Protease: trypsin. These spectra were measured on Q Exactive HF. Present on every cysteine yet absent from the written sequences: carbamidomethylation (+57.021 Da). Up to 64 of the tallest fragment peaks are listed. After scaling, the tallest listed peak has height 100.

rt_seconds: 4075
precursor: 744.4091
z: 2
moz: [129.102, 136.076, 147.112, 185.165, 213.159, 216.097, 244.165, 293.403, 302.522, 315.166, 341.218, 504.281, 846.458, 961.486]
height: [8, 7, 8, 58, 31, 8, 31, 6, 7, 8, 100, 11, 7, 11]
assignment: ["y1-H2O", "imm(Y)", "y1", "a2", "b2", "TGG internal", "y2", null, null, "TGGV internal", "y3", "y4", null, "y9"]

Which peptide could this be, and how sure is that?
* VLTGGVDASALYPPK | almost certain, 99%